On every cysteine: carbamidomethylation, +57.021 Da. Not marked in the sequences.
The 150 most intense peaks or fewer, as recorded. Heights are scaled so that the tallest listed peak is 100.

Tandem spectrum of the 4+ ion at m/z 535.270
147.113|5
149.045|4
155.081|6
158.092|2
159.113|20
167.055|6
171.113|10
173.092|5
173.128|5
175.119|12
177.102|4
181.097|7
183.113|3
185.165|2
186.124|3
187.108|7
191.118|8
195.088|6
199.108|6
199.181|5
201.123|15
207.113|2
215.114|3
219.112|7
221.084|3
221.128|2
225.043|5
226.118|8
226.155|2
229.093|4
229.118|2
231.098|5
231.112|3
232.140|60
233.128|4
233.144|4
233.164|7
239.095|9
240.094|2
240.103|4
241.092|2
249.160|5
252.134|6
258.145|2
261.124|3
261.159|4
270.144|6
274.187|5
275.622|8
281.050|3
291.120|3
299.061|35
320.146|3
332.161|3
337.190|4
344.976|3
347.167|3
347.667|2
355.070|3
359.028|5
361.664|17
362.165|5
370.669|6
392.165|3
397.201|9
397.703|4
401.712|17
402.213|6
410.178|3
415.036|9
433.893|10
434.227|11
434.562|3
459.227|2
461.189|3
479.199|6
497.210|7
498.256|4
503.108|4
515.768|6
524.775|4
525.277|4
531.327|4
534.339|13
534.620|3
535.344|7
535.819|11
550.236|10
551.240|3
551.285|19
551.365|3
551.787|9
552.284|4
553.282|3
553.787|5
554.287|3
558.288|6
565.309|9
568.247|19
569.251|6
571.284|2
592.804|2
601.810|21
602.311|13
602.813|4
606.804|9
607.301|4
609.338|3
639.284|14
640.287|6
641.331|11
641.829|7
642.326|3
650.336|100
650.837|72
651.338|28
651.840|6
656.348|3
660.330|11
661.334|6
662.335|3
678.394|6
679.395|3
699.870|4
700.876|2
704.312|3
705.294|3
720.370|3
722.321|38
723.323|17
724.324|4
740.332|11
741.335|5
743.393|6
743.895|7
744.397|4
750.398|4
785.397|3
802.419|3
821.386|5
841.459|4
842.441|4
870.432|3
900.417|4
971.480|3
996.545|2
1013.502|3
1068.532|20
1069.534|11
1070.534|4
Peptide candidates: {"HGNTSAATVPTALDEAVRDGR": "99%"}
Formula: C87H144N30O33 | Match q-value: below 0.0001 | Protein: Beta-ketoacyl-[acyl-carrier-protein] synthase III (fabH, B6EIZ8) | Position in protein: 272-292 | Taxon: Aliivibrio salmonicida | Order not fixed by the main ion series: H1-G2, N3-T4, A16-R18
Assigned peaks:
* 175.119 = y1
* 232.140 = y2
* 347.167 = y3
* 337.190 = y6++
* 802.419 = y7
* 401.712 = y7++
* 459.227 = y8++
* 515.768 = y9++
* 551.285 = y10++
* 601.810 = y11++
* 650.336 = y12++
* 433.893 = y12+++
* 699.870 = y13++
* 750.398 = y14++
* 195.088 = b2
* 410.178 = b4
* 497.210 = b5
* 568.247 = b6
* 639.284 = b7
* 320.146 = b7++
* 740.332 = b8
* 370.669 = b8++
* 158.092 = y1-NH3
* 215.114 = y2-NH3
* 656.348 = y6-NH3
* 785.397 = y7-NH3
* 900.417 = y8-NH3
* 1013.502 = y9-NH3
* 592.804 = y11-H2O++
* 641.331 = y12-H2O++
* 291.120 = b3-H2O
* 392.165 = b4-H2O
* 479.199 = b5-H2O
* 240.103 = b5-H2O++
* 550.236 = b6-H2O
* 275.622 = b6-H2O++
* 722.321 = b8-H2O
* 361.664 = b8-H2O++
* 821.386 = b9-H2O
* 1069.534 = precursor++
* 155.081 = int. AT-H2O
* 171.113 = int. AV
* 173.092 = int. AT
* 173.128 = int. TV-CO
* 181.097 = int. PT-H2O
* 183.113 = int. TV-H2O
* 199.108 = int. PT
* 201.123 = int. TV
* 229.118 = int. LD
* 252.134 = int. PTA-H2O
* 270.144 = int. PTA
* 498.256 = int. PTALD
* 233.144 = y2 isotope
* 362.165 = b8-H2O++ isotope
* 402.213 = y7++ isotope
* 434.227 = y12+++ isotope
* 434.562 = y12+++ 2nd isotope
* 551.240 = b6-H2O isotope
* 551.787 = y10++ isotope
* 552.284 = y10++ 2nd isotope
* 569.251 = b6 isotope
* 602.311 = y11++ isotope
* 602.813 = y11++ 2nd isotope
* 640.287 = b7 isotope
* 641.829 = y12-H2O++ isotope
* 642.326 = y12-H2O++ 2nd isotope
* 650.837 = y12++ isotope
* 651.338 = y12++ 2nd isotope
* 651.840 = y12++ 3rd isotope
* 723.323 = b8-H2O isotope
* 724.324 = b8-H2O 2nd isotope
* 741.335 = b8 isotope

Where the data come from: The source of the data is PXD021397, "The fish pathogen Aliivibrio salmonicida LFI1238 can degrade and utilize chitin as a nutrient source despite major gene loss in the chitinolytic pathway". Organism of origin: Aliivibrio salmonicida LFI1238. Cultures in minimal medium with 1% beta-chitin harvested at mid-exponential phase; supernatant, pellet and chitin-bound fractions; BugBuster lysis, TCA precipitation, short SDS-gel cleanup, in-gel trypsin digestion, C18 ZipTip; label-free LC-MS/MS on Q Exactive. Sample conditions: strain: LFI1238; medium: minimal medium with 1% beta-chitin as sole carbon source; time: mid-exponential phase. Digestion was done with trypsin. Spectra were recorded on Q Exactive using HCD fragmentation.